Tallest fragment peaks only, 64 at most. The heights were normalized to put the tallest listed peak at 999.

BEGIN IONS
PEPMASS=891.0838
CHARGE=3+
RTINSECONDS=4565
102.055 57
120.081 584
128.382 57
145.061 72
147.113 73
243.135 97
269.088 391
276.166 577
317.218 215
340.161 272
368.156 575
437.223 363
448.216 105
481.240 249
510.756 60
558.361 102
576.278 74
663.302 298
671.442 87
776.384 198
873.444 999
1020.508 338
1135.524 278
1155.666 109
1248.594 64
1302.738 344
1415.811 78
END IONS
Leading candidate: GSESSELEFLENTLDFPLSQGDTR
Match confidence: good
Alternative assignments: none close
Modified residues: none; Matched intensity: 61%; Bond coverage: 9 of 23; Organism: Mus musculus; Order not shown by the fragments: G1-S2, E3-L14, G21-D22, T23-R24
Annotation: 276.166 [y2], 448.216 [y4], 576.278 [y5], 663.302 [y6], 776.384 [y7], 873.444 [y8], 437.223 [y8++], 1020.508 [y9], 510.756 [y9++], 1135.524 [y10], 145.061 [b2], 243.135 [int EL], 102.055 [imm(E)], 120.081 [imm(F)]

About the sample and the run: Sample organism: Mus musculus. Sample conditions: material: brain lysate; extract: RNA pulldown eluate (biotin elution). The proteins had been digested by trypsin. Acquisition instrument: Q Exactive HF.